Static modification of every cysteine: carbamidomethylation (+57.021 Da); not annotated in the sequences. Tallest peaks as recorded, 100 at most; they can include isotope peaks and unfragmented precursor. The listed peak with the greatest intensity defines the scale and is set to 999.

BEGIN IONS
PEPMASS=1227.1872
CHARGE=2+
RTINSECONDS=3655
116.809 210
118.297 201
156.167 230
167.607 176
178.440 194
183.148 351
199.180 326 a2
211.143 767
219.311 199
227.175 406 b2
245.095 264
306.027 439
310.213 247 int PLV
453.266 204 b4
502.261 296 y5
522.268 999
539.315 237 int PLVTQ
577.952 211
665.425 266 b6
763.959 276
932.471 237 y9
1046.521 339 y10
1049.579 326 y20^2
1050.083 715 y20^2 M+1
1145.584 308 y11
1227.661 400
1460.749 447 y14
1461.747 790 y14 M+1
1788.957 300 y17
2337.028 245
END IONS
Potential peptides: {"LLEPLVTQVTTLVNTNSKGPSNK": "fairly confident"}
Modified residues: none | Chemical formula: C107H185N29O36 | Monoisotopic mass: 2452.3537 Da | Bond coverage: 9 of 22 | Protein's organism: Homo sapiens | Precursor neutral mass: 2452.360 Da | Order taken from the database: L5-V6, T7-V9, T10-L12, T15-K18, G19-K23

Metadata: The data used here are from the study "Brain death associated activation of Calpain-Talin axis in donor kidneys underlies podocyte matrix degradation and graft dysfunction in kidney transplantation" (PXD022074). Organism(s): Homo sapiens. Proteolysis: trypsin. MS used: Q Exactive HF.